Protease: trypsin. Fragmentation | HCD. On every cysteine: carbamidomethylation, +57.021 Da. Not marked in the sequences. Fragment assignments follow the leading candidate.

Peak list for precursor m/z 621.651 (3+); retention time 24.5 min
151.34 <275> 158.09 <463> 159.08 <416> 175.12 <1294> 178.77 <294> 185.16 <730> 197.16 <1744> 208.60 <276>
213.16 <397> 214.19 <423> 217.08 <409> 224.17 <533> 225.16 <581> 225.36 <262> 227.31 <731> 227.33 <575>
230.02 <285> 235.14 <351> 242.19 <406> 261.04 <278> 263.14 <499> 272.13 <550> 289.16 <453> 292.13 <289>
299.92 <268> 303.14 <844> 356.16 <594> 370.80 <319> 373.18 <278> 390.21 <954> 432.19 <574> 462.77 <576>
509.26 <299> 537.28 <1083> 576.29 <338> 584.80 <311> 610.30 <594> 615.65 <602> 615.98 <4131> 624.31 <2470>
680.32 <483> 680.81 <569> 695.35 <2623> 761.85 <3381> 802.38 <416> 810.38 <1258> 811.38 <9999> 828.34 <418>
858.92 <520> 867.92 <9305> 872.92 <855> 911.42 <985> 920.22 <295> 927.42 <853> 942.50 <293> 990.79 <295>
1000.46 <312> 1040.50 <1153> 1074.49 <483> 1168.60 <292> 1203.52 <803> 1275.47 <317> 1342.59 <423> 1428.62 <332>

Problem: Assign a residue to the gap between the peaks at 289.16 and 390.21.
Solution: Difference 101.05, in line with threonine (T) (residue mass 101.05).

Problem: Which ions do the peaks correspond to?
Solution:
y13++	811.38
y14++	867.92
prec-NH3+++	615.98
y12++	761.85
y6+	695.35
y5+	624.31
y1+	175.12
y7+	810.38
y4+	537.28
y8+	911.42
y3+	390.21
y10+	1203.52
internal LV-CO	185.16
prec-H2O+++	615.65
b2-NH3+	225.16
y11++ 13C	680.81
y2-NH3+	272.13
b2-H2O+	224.17
y14-H2O++	858.92
internal VY	263.14
y9+	1074.49
y11++	680.32
y1-NH3+	158.09
y2+	289.16
y11-NH3+	1342.59
a2+	214.19
internal AS	159.08
y13-H2O++	802.38
internal TD	217.08
b2+	242.19
internal LV	213.16
internal VY-CO	235.14
b9-NH3++	576.29
b9++	584.80
b9+	1168.60
y3-NH3+	373.18

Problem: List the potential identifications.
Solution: KLVYREYTDASFTNR
ID confidence: confident